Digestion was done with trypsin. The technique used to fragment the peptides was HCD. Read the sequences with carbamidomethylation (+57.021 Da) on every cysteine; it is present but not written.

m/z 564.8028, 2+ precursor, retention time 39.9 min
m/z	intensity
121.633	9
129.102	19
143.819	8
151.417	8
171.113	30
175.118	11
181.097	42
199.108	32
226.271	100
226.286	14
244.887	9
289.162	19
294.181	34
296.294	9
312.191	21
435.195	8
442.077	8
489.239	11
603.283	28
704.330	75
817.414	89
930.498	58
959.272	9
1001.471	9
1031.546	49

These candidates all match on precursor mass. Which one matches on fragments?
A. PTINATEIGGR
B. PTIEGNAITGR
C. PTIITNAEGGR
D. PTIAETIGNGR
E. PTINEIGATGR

Result: C, PTIITNAEGGR.

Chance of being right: 0.99
Peak identities: [(171.113, "a2"), (175.118, "y1"), (181.097, "b2-H2O"), (199.108, "b2"), (289.162, "y3"), (294.181, "b3-H2O"), (312.191, "b3"), (489.239, "y5"), (603.283, "y6"), (704.330, "y7"), (817.414, "y8"), (930.498, "y9"), (1031.546, "y10")]